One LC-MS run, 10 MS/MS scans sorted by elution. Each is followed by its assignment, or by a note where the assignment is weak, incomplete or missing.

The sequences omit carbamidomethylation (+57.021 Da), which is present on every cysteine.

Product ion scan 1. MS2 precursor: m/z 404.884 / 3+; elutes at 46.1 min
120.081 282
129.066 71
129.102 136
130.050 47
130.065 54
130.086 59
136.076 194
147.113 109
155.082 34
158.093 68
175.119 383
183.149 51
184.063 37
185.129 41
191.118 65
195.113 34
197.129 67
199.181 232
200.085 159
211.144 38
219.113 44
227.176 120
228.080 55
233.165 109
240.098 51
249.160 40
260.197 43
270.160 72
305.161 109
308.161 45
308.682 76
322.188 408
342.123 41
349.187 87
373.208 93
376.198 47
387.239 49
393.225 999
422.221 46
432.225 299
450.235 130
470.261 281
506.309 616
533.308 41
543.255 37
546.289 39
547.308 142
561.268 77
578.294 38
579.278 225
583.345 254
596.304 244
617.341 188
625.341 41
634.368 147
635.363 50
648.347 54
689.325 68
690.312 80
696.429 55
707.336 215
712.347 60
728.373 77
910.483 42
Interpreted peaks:
y3: 393.225
y4: 506.309
y2: 322.188
y1: 175.119
b4-H2O: 432.225
immonium F: 120.081
b5: 579.278
b6: 707.336
immonium Y: 136.076
y5-NH3: 617.341
y5: 634.368
b4: 450.235
y2-NH3: 305.161
b3: 349.187
b6-NH3: 690.312
b5-H2O: 561.268
b6-H2O: 689.325
y1-NH3: 158.093
internal AF-CO: 191.118
y3-NH3: 376.198
internal AF: 219.113
internal LA: 185.129
Peptide call: KGYTQ(+0.98)QLAFR
Estimated probability: 98%

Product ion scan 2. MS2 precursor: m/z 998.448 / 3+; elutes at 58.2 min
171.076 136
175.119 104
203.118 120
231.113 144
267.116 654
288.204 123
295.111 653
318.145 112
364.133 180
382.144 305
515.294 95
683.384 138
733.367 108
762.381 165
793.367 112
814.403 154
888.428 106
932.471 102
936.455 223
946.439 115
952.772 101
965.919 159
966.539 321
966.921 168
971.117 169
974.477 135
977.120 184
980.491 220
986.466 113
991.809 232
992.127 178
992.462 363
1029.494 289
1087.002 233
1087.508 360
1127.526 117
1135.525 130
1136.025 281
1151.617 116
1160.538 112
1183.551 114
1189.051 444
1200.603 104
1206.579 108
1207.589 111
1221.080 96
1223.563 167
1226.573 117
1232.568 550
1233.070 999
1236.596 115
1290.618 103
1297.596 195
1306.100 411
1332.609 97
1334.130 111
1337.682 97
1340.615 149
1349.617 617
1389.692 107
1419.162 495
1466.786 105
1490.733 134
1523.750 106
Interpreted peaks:
y22++ isotope: 1233.070
a2: 267.116
b2: 295.111
y24++: 1349.617
y22++: 1232.568
y21++: 1189.051
y23++: 1306.100
y19++ isotope: 1087.508
b3: 382.144
y18++: 1029.494
y19++: 1087.002
y23-NH3++: 1297.596
b3-H2O: 364.133
y22-H2O++: 1223.563
y14++: 814.403
y24-H2O++: 1340.615
b2-CH4SO: 231.113
y13: 1490.733
y20++: 1160.538
b3-CH4SO: 318.145
y12: 1389.692
y11: 1290.618
y8: 932.471
Peptide call: M(+15.99)FSFSGFDSTNQHTVQTENRFHGSSK with an M+1 precursor
Estimated probability: 90%

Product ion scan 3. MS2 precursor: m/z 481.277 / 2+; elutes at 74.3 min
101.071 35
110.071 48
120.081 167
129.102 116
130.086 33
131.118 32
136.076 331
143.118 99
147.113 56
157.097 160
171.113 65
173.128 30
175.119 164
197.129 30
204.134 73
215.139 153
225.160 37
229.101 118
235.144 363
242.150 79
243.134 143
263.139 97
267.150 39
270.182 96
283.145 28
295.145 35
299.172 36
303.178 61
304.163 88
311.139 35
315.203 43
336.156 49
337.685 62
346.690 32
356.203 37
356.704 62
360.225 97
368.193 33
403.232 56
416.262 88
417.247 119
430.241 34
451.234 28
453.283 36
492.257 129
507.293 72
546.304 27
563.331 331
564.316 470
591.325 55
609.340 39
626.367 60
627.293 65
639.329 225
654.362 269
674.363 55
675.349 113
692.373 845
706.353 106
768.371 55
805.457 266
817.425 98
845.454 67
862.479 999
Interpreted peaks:
y7: 862.479
y5: 692.373
y4: 564.316
y6: 805.457
immonium F: 120.081
y1: 175.119
b2: 157.097
internal LQ(+0.98)-CO: 215.139
internal LQ(+0.98): 243.134
y3: 417.247
a2: 129.102
y5-NH3: 675.349
internal GL-CO: 143.118
b3: 270.182
y2: 304.163
internal LQ: 242.150
y7-NH3: 845.454
internal GL: 171.113
y6++: 403.232
internal GLQ: 299.172
immonium Q: 101.071
y5++: 346.690
y4-H2O: 546.304
Peptide call: VGLQFLQ(+0.98)R
Estimated probability: 70%
Also possible: VGLQ(+0.98)FLQR, 25%

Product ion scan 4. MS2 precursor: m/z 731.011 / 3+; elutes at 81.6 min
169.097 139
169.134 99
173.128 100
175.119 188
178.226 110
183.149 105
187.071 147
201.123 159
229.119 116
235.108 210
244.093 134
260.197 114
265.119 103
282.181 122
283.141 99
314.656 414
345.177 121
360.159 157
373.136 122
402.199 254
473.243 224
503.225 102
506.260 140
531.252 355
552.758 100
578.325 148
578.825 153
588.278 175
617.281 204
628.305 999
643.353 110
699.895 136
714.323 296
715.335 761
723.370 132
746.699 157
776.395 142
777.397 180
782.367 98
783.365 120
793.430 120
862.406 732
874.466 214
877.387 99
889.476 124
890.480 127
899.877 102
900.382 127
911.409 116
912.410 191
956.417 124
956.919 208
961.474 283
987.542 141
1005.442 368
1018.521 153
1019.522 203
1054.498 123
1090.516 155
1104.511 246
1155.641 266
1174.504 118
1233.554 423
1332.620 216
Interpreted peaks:
y2-NH3: 201.123
b8: 1018.521
b6: 776.395
b7 isotope: 890.480
b7: 889.476
y8: 911.409
b5-H2O: 643.353
a2: 265.119
y7: 782.367
Peptide call: YELRVDLEDFEN(+0.98)NTAYAK
Estimated probability: 20%
Also possible: YELRVDLEDFENN(+0.98)TAYAK, 20%; something else, 60%

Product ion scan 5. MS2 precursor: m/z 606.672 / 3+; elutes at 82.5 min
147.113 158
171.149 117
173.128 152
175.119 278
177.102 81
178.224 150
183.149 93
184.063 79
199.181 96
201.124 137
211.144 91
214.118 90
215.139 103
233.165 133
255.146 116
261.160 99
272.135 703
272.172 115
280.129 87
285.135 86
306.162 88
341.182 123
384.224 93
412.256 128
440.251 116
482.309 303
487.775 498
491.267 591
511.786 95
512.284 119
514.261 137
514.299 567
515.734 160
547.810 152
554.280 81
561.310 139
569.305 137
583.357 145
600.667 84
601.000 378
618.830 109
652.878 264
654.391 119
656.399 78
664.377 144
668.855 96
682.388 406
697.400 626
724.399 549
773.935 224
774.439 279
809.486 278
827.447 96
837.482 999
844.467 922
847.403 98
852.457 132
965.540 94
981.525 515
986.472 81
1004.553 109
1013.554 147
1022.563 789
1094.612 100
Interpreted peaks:
b7: 837.482
y7: 844.467
b2: 272.135
y6: 697.400
y8++: 491.267
b6: 724.399
y8: 981.525
b8++: 487.775
p-NH3+++: 601.000
y4: 482.309
y1: 175.119
a7: 809.486
y11++: 652.878
y9++: 547.810
y5: 583.357
b9++: 561.310
b4: 514.261
y2-NH3: 255.146
y2: 272.172
y9: 1094.612
y7-NH3: 827.447
b11++: 668.855
internal IP-CO: 183.149
internal IP: 211.144
b5++: 306.162
internal HF: 285.135
p-H2O+++: 600.667
Peptide call: RN(+0.98)EIPLIHFNTPIPR
Estimated probability: 99%

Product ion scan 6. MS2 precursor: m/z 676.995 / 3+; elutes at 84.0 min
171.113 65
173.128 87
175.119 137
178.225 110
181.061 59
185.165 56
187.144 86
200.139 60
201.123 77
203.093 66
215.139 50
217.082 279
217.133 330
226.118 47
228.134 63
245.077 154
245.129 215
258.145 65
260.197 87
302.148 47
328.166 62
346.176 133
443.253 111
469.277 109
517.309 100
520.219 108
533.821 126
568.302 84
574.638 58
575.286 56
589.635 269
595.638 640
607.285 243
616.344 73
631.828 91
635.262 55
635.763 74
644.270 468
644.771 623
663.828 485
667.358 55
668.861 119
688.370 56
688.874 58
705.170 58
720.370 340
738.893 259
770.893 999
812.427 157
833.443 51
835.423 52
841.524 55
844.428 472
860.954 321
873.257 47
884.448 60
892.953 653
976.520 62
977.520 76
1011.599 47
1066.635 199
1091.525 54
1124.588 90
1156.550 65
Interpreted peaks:
y13++: 770.893
y15++: 892.953
y15+++: 595.638
y11++: 663.828
y14++: 844.428
y12++: 720.370
y15-CH4SO++: 860.954
a2: 217.082
y13-CH4SO++: 738.893
y10++: 607.285
y14-CH4SO++: 812.427
b2: 245.077
y1: 175.119
internal PFT: 346.176
y5: 517.309
y11-CH4SO++: 631.828
internal PFT-H2O: 328.166
y15-NH3++: 884.448
y12-CH4SO++ isotope: 688.874
y12-CH4SO++: 688.370
y10-CH4SO++: 575.286
y14-H2O++: 835.423
y3-NH3: 302.148
Peptide call: DQ(+0.98)PFTILYRDM(+15.99)DVVSGR
Estimated probability: 98%

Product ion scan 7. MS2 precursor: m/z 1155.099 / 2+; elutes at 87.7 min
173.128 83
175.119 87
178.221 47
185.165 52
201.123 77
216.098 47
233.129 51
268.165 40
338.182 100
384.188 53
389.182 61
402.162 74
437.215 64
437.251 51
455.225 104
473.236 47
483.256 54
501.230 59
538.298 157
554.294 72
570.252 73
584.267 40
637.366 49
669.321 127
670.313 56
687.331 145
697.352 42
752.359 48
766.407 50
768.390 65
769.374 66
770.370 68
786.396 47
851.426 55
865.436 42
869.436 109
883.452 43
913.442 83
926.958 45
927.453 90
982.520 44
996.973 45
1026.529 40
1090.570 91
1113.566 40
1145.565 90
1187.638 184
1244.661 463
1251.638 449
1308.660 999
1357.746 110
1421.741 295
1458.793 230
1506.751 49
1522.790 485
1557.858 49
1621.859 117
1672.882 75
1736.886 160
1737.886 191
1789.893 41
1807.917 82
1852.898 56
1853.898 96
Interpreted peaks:
y11: 1308.660
y13: 1522.790
y11-CH4SO: 1244.661
y10: 1251.638
y12: 1421.741
y13-CH4SO: 1458.793
y15 isotope: 1737.886
y10-CH4SO: 1187.638
y15: 1736.886
y4: 538.298
b7: 687.331
b7-H2O: 669.321
y14: 1621.859
y12-CH4SO: 1357.746
b9-H2O: 869.436
y2: 338.182
y1: 175.119
y7: 913.442
internal VT-CO: 173.128
y16: 1807.917
internal VT: 201.123
y15-CH4SO: 1672.882
internal NTAN(+0.98): 402.162
b6-H2O: 554.294
b8-NH3: 769.374
b8-H2O: 768.390
internal QLM(+15.99): 389.182
b5-H2O: 483.256
y3: 437.251
y6: 766.407
y14-CH4SO: 1557.858
y5: 637.366
b8: 786.396
internal NT: 216.098
b10-H2O: 982.520
b3-H2O: 268.165
y8: 1026.529
Peptide call: VSVNTAN(+0.98)VTLGPQLM(+15.99)EVTVYR with an M+1 precursor
Estimated probability: 90%

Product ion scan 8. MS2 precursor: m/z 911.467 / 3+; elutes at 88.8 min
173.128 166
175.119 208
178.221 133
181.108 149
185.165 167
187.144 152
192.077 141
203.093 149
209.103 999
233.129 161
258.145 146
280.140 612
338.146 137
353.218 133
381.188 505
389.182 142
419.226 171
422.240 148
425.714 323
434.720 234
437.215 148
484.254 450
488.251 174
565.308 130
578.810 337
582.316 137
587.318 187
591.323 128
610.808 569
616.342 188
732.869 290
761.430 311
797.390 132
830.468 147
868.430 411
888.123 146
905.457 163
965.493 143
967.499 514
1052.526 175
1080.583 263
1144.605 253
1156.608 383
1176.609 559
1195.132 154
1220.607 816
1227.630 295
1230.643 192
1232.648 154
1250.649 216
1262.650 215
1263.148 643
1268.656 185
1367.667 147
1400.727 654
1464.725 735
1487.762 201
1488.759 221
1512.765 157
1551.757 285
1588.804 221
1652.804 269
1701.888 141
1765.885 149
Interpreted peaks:
b2: 209.103
y11: 1220.607
y13: 1464.725
y13-CH4SO: 1400.727
b3: 280.140
y11++: 610.808
y22++: 1176.609
b10: 967.499
b4: 381.188
b10++: 484.254
b9: 868.430
y11-CH4SO: 1156.608
y11-CH4SO++: 578.810
b9-H2O++: 425.714
y6: 761.430
y13++: 732.869
y14: 1551.757
y15: 1652.804
b11: 1080.583
y22-CH4SO++: 1144.605
b9++: 434.720
y14-CH4SO isotope: 1488.759
y15-CH4SO: 1588.804
b13-H2O: 1250.649
y24++: 1262.650
y1: 175.119
y14-CH4SO: 1487.762
y24-CH4SO++: 1230.643
internal PVKFD: 587.318
b13: 1268.656
y9: 1052.526
internal PAFTA: 488.251
internal FTAV: 419.226
p-H2O+++: 905.457
a2: 181.108
y16: 1765.885
y3: 437.215
y12: 1367.667
y8: 965.493
y16-CH4SO: 1701.888
b12-H2O++: 582.316
b8: 797.390
y4: 565.308
b12++: 591.323
Peptide call: AHATPAFTAVLTSPFPASGM(+15.99)PVKFDR
Estimated probability: 98%

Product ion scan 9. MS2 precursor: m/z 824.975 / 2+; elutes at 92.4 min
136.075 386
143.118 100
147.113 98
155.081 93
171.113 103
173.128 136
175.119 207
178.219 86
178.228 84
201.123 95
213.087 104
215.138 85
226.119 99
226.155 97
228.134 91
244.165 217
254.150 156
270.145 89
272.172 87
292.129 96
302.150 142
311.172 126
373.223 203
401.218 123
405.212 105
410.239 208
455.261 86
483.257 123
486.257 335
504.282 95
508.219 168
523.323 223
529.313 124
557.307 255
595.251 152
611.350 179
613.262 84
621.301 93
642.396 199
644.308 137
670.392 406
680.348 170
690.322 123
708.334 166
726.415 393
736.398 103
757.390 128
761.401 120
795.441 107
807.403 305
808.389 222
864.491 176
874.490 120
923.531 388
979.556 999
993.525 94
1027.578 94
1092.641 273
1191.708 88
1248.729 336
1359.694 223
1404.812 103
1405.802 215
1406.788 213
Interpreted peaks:
y11: 979.556
b7: 670.392
y8: 726.415
b10: 923.531
y14: 1248.729
y12: 1092.641
b6: 557.307
internal PGVGVL: 523.323
y2: 244.165
internal PGVGV: 410.239
a4: 373.223
a7: 642.396
y7-H2O: 611.350
y10-H2O: 864.491
internal PGV: 254.150
b3: 302.150
internal PGVG: 311.172
a6: 529.313
b4: 401.218
internal PTGAGV: 483.257
y16: 1404.812
y2-H2O: 226.155
internal AGV: 228.134
y13: 1191.708
Peptide call: FPGVGVLPGVPTGAGVKP
Estimated probability: 90%

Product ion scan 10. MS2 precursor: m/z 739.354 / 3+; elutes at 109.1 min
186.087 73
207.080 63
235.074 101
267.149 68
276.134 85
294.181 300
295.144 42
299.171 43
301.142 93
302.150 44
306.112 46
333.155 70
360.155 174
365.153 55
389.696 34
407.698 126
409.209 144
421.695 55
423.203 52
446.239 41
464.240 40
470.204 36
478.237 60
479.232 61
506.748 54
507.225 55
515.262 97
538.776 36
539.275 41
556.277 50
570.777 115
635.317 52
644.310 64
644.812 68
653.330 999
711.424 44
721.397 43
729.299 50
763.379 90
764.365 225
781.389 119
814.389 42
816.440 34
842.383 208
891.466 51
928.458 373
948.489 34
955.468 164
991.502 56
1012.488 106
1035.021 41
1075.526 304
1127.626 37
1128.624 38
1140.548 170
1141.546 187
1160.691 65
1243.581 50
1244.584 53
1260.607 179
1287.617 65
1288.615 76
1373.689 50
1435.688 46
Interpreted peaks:
y5: 653.330
y7: 928.458
y8: 1075.526
y2: 294.181
y6-NH3: 764.365
b8: 842.383
b11 isotope: 1141.546
y10: 1260.607
internal PFD: 360.155
b11: 1140.548
b9: 955.468
y3: 409.209
y6: 781.389
b11++: 570.777
b10: 1012.488
b2: 235.074
y6-H2O: 763.379
internal QF: 276.134
b12 isotope: 1288.615
internal GQ: 186.087
internal GQF: 333.155
internal FF-CO: 267.149
b12++ isotope: 644.812
b12: 1287.617
b12++: 644.310
a2: 207.080
b9++: 478.237
b8++: 421.695
internal PFDF: 507.225
b7++: 365.153
b10++: 506.748
y10-NH3 isotope: 1244.584
internal QFF: 423.203
y5-H2O: 635.317
b9-CH4SO: 891.466
y4: 556.277
y11: 1373.689
b7: 729.299
y10-NH3: 1243.581
b3: 306.112
internal LGQ: 299.171
a8: 814.389
internal FF: 295.144
internal LGQF: 446.239
b10-CH4SO: 948.489
Peptide call: M(+15.99)SAQTHGLLGQFFQPFDFK with an M+1 precursor
Estimated probability: 90%

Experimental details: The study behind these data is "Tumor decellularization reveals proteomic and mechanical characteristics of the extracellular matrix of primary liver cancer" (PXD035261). Species sampled: Homo sapiens. The protease here was trypsin. Data were collected with HCD fragmentation on Orbitrap Fusion Lumos.